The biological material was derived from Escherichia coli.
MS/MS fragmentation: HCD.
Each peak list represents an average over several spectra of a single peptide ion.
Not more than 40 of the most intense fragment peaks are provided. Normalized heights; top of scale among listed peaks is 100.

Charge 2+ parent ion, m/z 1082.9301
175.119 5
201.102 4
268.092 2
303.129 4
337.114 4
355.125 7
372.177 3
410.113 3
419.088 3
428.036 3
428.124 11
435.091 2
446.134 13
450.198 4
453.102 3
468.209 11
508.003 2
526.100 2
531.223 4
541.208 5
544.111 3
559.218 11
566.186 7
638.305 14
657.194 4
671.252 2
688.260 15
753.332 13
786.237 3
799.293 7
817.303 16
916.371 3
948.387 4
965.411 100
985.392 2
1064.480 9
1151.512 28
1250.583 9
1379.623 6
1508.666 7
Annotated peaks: 175.119 (y1), 372.177 (internal-IEE), 446.134 (b4-H3PO4), 526.100 (b4-H2O), 544.111 (b4), 559.218 (b5-H3PO4), 638.305 (y4), 657.194 (b5), 688.260 (b6-H3PO4), 753.332 (y5), 786.237 (b6), 817.303 (b7-H3PO4), 916.371 (b8-H3PO4), 948.387 (y7-NH3), 965.411 (y7), 1064.480 (y8), 1151.512 (y9), 1250.583 (y10), 1379.623 (y11), 1508.666 (y12)
Peptide: [Acetyl]-SS[Phospho]SC[Carbamidomethyl]IEEVSVPDDNWYR
Confidence: low, 40%
Not ruled out: [Acetyl]-S[Phospho]SSC[Carbamidomethyl]IEEVSVPDDNWYR [very low, 30%]; [Acetyl]-SSS[Phospho]C[Carbamidomethyl]IEEVSVPDDNWYR [very low, 25%]
The fragments leave the site open.
Organism: Escherichia coli